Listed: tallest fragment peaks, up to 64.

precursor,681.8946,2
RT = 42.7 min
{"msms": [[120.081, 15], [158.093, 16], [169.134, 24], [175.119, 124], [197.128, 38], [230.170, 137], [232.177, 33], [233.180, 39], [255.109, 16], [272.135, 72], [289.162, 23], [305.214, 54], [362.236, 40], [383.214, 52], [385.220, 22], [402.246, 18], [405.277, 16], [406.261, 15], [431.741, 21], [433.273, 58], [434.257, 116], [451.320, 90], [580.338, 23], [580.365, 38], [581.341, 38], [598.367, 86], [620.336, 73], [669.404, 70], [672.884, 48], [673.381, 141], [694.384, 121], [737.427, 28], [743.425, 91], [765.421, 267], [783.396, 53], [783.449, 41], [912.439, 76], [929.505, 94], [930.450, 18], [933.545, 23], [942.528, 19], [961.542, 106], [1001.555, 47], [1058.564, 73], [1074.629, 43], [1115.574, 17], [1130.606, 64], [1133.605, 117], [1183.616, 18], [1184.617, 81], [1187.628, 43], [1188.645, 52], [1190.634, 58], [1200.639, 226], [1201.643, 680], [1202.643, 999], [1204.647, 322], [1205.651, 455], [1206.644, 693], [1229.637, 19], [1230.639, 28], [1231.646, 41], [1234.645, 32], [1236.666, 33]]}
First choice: (tmtpro)-GAFNAPVINR, probability 0.99
Elemental formula: C55[13C]7H100N16[15N]2O16
Mass error: +0.5 ppm
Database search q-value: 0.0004
From protein: cAMP-dependent protein kinase type II-beta regulatory subunit (Prkar2b, P31324)
Protein positions: 97-106
Peptide ends: one end was not made by the enzyme
Order not shown by the fragments: P6-V7
Fragment ions: imm. F = 120.081, y1-NH3 = 158.093, y1 = 175.119, y2-NH3 = 272.135, y2 = 289.162, cleaved tag = 305.214, b1 = 362.236, y3-NH3 = 385.220, y3 = 402.246, a2 = 405.277, b2 = 433.273, b3 = 580.338, y5-NH3 = 581.341, y5 = 598.367, y6 = 669.404, p-H2O^2+ = 672.884, p-NH3^2+ = 673.381, b4 = 694.384, a5 = 737.427, b5 = 765.421, y7 = 783.449, a7 = 933.545, b7 = 961.542, y9 = 1001.555, b8 = 1074.629

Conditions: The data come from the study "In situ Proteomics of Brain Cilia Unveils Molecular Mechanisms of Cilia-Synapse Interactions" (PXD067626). The sample material stems from Mus musculus. Conditions of this sample: extract: streptavidin-enriched biotinylated proteins; fraction: fraction 9. The proteins had been digested by trypsin. Dissociation method: HCD.